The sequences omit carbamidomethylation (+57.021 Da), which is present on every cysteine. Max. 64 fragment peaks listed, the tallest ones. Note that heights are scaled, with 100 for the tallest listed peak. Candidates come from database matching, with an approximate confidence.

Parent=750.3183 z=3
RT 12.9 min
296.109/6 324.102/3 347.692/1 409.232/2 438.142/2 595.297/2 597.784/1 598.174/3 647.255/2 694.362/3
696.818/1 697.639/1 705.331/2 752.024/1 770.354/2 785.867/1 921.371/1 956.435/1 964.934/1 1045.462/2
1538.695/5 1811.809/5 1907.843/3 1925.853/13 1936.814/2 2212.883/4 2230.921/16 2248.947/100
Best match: CYNCIENTHTFDVADHPR (confident, 99%)
Modifications: only the fixed ones | Mass error: -4.2 ppm | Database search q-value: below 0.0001 | Measured neutral mass: 2247.933 Da
Fragment annotation: 2248.947 = precursor, 1925.853 = y16, 296.109 = a2, 1538.695 = y13, 1811.809 = y15, 1907.843 = y16-H2O, 598.174 = b4, 694.362 = y6, 324.102 = b2, 647.255 = b10²⁺, 438.142 = b3, 595.297 = y5, 409.232 = y3, 705.331 = y12²⁺, 696.818 = y12-NH3²⁺, 597.784 = y10²⁺

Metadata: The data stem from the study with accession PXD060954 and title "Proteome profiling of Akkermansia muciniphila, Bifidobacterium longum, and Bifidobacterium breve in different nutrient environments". The specimen is from Akkermansia muciniphila ATCC BAA-835. Experimental condition: strain: ATCC BAA-835; treatment: monoculture; medium: BHI base medium; material: cell pellet; time: 24 h. Proteins were cut into peptides with trypsin. Acquired on timsTOF Pro.